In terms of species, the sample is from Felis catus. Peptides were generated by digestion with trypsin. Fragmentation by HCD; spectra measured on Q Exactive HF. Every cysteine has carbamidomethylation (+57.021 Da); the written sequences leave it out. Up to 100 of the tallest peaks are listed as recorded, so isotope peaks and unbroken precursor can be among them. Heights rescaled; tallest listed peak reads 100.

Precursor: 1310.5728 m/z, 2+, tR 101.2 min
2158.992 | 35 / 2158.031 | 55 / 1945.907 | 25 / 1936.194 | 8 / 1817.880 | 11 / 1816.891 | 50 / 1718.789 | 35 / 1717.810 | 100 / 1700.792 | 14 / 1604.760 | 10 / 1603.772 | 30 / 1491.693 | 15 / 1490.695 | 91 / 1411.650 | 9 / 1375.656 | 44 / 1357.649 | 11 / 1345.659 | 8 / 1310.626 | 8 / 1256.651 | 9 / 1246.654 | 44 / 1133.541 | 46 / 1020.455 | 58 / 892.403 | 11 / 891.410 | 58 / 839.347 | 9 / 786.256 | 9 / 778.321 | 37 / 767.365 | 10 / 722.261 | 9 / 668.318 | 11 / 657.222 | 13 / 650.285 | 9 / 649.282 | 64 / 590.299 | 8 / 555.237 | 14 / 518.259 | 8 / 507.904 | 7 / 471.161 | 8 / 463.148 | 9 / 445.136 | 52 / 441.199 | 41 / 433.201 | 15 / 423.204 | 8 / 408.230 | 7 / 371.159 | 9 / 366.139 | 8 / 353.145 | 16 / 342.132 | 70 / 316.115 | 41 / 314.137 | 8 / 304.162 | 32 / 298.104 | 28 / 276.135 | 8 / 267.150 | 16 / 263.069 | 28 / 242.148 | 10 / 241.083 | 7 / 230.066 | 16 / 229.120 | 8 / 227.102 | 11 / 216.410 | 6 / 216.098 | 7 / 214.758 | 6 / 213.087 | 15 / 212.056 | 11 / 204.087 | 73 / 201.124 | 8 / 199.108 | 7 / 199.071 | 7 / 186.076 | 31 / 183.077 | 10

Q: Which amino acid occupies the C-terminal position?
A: R = arginine.

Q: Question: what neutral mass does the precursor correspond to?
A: 2619.131 Da, which is the difference m/z − 1.00728 multiplied by 2.

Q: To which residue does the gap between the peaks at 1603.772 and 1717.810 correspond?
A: The interval measures 114.038 and matches asparagine (N), residue mass 114.043.

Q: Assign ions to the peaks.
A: [(304.162, "y2"), (433.201, "y3"), (649.282, "y5"), (778.321, "y6"), (891.410, "y7"), (1020.455, "y8"), (1133.541, "y9"), (1375.656, "y11"), (1490.695, "y12"), (1603.772, "y13"), (1717.810, "y14"), (1816.891, "y15"), (1945.907, "y16"), (2158.031, "y18"), (316.115, "b3"), (463.148, "b4"), (1357.649, "y11-H2O"), (1700.792, "y14-NH3"), (183.077, "b2-H2O"), (298.104, "b3-H2O"), (445.136, "b4-H2O"), (657.222, "b6-H2O"), (786.256, "b7-H2O"), (839.347, "b8-CH4SO"), (201.124, "int EV-CO"), (213.087, "int PD"), (229.120, "int EV"), (263.069, "int DM(ox)"), (342.132, "int PDE"), (441.199, "int PDEV"), (650.285, "y5 13C"), (1491.693, "y12 13C"), (1817.880, "y15 13C")]

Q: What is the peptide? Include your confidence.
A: {"EADM(ox)PDEVNIDELLELESEEER": "very high"}

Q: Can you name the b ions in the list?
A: b3 and b4.